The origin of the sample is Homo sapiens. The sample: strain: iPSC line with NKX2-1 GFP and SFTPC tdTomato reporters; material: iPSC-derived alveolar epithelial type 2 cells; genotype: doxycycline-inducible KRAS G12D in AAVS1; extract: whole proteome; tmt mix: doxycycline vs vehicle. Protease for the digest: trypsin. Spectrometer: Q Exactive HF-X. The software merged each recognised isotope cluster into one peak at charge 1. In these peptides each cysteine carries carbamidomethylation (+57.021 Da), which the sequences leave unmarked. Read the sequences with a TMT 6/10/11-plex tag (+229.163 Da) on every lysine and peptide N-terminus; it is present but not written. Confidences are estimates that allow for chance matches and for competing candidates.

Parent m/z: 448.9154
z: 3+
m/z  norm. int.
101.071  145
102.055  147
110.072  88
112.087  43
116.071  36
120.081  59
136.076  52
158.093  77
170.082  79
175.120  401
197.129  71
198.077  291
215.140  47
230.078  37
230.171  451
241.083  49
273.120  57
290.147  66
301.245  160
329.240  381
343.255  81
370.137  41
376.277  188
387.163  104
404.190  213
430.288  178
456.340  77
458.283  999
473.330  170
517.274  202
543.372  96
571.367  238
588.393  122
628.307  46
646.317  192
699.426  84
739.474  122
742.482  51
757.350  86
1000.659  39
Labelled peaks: 175.120 is y1+ +R, 290.147 is y2+ +D, 404.190 is y3+ +N, 517.274 is y4+ +L, 646.317 is y5+ +E, 329.240 is b1+ +V, 458.283 is b2+ +E, 571.367 is b3+ +L, 699.426 is b4+ +Q, 158.093 is y1-NH3+, 273.120 is y2-NH3+, 387.163 is y3-NH3+, 628.307 is y5-H2O+, 757.350 is y6-NH3+, 301.245 is a1+, 430.288 is a2+, 543.372 is a3+, 230.078 is int(ND), 101.071 is Imm-Q, 102.055 is Imm-E, 112.087 is Imm-R-NH3, 230.171 is whole tag
Assignment: VELQELNDR - 0.99
Monoisotopic mass: 1343.7248 Da
Share of listed intensity explained: 73%
Bond coverage: 8 of 8
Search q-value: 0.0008